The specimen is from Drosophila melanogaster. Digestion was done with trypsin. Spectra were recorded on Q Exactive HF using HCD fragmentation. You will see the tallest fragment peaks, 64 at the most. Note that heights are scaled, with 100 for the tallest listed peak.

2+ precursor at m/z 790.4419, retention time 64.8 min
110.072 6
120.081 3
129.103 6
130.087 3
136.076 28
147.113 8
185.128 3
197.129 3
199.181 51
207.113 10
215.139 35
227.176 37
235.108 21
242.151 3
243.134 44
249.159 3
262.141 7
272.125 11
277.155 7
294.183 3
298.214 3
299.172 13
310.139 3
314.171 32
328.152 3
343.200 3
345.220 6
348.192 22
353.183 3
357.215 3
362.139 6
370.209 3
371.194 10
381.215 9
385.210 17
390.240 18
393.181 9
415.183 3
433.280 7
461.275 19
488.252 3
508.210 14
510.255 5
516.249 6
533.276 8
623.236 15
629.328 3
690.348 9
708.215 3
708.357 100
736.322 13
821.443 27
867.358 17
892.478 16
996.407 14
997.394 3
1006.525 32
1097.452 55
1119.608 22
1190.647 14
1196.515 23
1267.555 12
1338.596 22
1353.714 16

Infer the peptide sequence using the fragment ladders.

Precursor m/z 790.4419, charge 2+, neutral mass 1578.869 Da.

The y series is read from the C-terminus and starts from water plus a proton (19.018):
y1 147.113: +128.095 = K
y2 294.183: +147.070 = F
y3 381.215: +87.032 = S
y4 510.255: +129.040 = E
y6 708.357: +198.102 = possibly P + T (order not shown)
y7 821.443: +113.086 = L/I
y8 892.478: +71.035 = A
y9 1006.525: +114.047 = N
y10 1119.608: +113.083 = L/I
y11 1190.647: +71.039 = A
y12 1353.714: +163.067 = Y
Last y -> MH+ (whole peptide): 226.16 = a mass that would fit L/I + L/I

Stepping through the b ions from the N-terminus, beginning from a proton (1.007):
b2 227.176: +226.169 = a mass that would fit L/I + L/I
b3 390.240: +163.064 = Y
b4 461.275: +71.035 = A

From these steps alone: <gap 226.169>YALNAL<gap 198.102>ESFK. Each L may be isoleucine.

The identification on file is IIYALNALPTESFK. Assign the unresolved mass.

II accounts for the 226.169 gap (calc. 226.168).
PT accounts for the 198.102 gap (calc. 198.100).
Its calculated mass is 1578.866 Da, and the precursor gives 1578.869.

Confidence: 99%
Peak assignments: imm F at 120.081, y1-18 at 129.103, y1-17 at 130.087, imm Y at 136.076, y1 at 147.113, internal AL at 185.128, a2 at 199.181, internal YA-28 at 207.113, b2 at 227.176, internal YA at 235.108, y2-17 at 277.155, y2 at 294.183, internal ALN at 299.172, internal PTE-18 at 310.139, internal PTE at 328.152, internal IYA at 348.192, internal ALNA at 370.209, y3 at 381.215, b3 at 390.240, internal PTES at 415.183, a4 at 433.280, b4 at 461.275, y4 at 510.255, y6-18 at 690.348, y6 at 708.357, y7 at 821.443, y8 at 892.478, y9 at 1006.525, y10 at 1119.608, y11 at 1190.647, y12 at 1353.714
Likely co-fragmented peptide: IEAAVTEMIDDMDK (2+), giving b2 at 243.134, y2 at 262.141, b3 at 314.171, b4 at 385.210, y3 at 393.181, y4 at 508.210, y5 at 623.236, y6 at 736.322, y7 at 867.358, y8 at 996.407, y9 at 1097.452, y10 at 1196.515, y11 at 1267.555, y12 at 1338.596